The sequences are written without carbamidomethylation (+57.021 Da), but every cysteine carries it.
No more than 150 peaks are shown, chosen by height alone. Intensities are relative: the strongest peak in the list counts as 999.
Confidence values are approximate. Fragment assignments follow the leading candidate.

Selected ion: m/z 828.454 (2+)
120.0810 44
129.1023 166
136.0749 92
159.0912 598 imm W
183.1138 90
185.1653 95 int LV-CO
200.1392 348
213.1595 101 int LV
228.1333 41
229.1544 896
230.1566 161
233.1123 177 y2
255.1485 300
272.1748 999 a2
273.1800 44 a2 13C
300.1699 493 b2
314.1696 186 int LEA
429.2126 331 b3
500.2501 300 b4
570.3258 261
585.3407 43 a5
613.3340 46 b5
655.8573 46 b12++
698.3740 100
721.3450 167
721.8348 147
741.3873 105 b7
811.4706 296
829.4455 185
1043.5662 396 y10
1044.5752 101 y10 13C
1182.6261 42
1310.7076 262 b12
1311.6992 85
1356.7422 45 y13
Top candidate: WLEALGALKEAQLVD (confidence 0.99)
Mods: none | Bond coverage: 7 of 14 | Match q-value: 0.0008 | From protein: Beta-hexosaminidase (nagZ, Q88KZ4) | Species: Pseudomonas putida | Order taken from the database: W1-L2, G6-A7, L8-Q12, V14-D15

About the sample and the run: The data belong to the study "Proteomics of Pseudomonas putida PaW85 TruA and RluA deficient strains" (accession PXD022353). This sample is of Pseudomonas putida KT2440 origin. The proteins had been digested by trypsin. The spectra were recorded on LTQ Orbitrap XL.